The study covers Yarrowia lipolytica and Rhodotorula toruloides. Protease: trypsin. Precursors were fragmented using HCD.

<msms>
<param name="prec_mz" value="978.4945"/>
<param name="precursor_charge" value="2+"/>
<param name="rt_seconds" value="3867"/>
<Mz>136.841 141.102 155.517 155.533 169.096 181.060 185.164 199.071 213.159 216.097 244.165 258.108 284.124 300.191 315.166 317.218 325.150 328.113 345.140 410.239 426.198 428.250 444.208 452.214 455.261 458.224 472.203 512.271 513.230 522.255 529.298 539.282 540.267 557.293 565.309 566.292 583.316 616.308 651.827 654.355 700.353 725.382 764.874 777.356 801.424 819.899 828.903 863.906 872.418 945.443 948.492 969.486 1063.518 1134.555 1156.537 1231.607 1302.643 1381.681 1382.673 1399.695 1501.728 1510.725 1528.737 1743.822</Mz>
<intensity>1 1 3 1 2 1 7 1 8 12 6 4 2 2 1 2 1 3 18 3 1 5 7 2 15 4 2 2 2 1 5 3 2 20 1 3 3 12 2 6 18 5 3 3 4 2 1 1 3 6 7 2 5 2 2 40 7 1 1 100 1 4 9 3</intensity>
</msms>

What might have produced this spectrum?
IVSQEPAPADFFAQPNPK (prob. 99%)

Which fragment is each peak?
y2 +PK 244.165, y4 +PN 455.261, y5 +Q 583.316, y7 +FA 801.424, y8 +F 948.492, y9 +D 1063.518, y10 +A 1134.555, y11 +P 1231.607, y11^2+ 616.308, y12^2+ +A 651.827, y13 +P 1399.695, y13^2+ 700.353, y14 +E 1528.737, y14^2+ 764.874, y15^2+ +Q 828.903, y16 +S 1743.822, y16^2+ 872.418, b2 +IV 213.159, b3 +S 300.191, b4 +Q 428.250, b5 +E 557.293, b7 +PA 725.382, b12 1302.643, b14 +AQ 1501.728, y5-17 566.292, y13-18 1381.681, y13-17 1382.673, y14-18 1510.725, y15-18^2+ 819.899, y16-17^2+ 863.906, b4-18 410.239, b5-18 539.282, b5-17 540.267, a2 185.164, a5 529.298, prec-18^2+ 969.486, int. PA-28 141.102, int. PA 169.096, int. SQ 216.097, int. QE 258.108, int. PAD 284.124, int. VSQ 315.166, int. SQE 345.140, int. QEPA 426.198, int. VSQE 444.208, int. PAPAD 452.214

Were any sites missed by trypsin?
There are none.

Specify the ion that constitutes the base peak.
At m/z 1399.695: y13, corresponding to the last 13 residues (PAPADFFAQPNPK), charge 1+.

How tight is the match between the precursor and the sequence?
Error -2.3 ppm vs. calculated m/z 978.4967.

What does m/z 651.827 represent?
The signal at m/z 651.827 corresponds to y12^2+, namely the last 12 residues (APADFFAQPNPK), charge 2+.